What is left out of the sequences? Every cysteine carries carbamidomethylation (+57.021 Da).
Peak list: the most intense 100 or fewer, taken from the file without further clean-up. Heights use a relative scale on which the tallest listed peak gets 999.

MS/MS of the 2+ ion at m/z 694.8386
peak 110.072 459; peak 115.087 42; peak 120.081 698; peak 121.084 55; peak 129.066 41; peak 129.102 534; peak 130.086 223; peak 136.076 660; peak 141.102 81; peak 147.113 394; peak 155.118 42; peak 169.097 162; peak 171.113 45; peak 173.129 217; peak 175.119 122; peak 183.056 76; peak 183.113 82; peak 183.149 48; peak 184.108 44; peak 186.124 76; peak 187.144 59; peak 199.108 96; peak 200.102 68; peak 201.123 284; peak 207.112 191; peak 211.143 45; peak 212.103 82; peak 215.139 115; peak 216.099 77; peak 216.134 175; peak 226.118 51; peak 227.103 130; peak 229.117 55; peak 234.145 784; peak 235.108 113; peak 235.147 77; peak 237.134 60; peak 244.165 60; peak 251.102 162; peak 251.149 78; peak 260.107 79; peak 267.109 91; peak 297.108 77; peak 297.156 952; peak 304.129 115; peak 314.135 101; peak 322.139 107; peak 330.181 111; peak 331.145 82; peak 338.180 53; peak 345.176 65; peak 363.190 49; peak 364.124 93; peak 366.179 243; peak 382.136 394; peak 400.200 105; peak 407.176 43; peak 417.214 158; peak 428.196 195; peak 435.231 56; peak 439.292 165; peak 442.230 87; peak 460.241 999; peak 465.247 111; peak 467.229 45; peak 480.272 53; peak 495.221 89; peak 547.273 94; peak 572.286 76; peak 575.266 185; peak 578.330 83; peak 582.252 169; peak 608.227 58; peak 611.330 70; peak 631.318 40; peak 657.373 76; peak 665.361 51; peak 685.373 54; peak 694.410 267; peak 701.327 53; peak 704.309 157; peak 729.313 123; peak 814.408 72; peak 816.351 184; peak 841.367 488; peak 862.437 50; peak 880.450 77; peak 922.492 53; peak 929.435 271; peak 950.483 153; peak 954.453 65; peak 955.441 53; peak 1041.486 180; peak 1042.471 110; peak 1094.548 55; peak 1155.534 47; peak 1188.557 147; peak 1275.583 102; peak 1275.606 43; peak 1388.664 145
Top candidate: ISFSLHEDPESK
Reliability: near certain
Chemical formula: C61H93N15O22
Precursor error: +0.5 ppm
Matched intensity: 59%
Bonds covered: 11 of 11
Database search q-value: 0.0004
Protein: Heat shock 70 kDa protein 14 (SFRICE019243.2, A0A2H1WS87)
Location: 429-440
Measured neutral mass: 1387.663 Da
Residues whose order the peaks leave open: none
Peak assignments:
ion	m/z
imm. H	110.072
imm. F	120.081
imm. F M+1	121.084
y1-H2O	129.102
y1-NH3	130.086
y1	147.113
a2	173.129
b2-H2O	183.113
internal PE-CO	199.108
b2	201.123
internal SF-CO	207.112
y2-H2O	216.134
internal PE	227.103
y2	234.145
internal SF	235.108
y2 M+1	235.147
internal LH	251.149
internal HE	267.109
internal SFS-H2O	304.129
internal PES	314.135
internal SFS	322.139
b3-H2O	330.181
internal SLH	338.180
y3-H2O	345.176
y3	363.190
internal HED-H2O	364.124
internal HED	382.136
b4-H2O	417.214
y4-H2O	442.230
y4	460.241
internal LHED	495.221
y5	575.266
a6	657.373
b6	685.373
y6	704.309
b7	814.408
y7	841.367
b8	929.435
y8	954.453
y9	1041.486
b10	1155.534
y10	1188.557
y11	1275.583
prec	1388.664

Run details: Species in the dataset: Spodoptera frugiperda and Trichoplusia ni. The sample: strain: Sf21; material: cells; extract: tryptic peptides, high pH reversed-phase prefractionated; method: MaxQuant Andromeda peak list, HCD FTMS. The digest was prepared with trypsin. Multiply charged fragments may be listed at their singly charged m/z, since the data were charge-deconvoluted.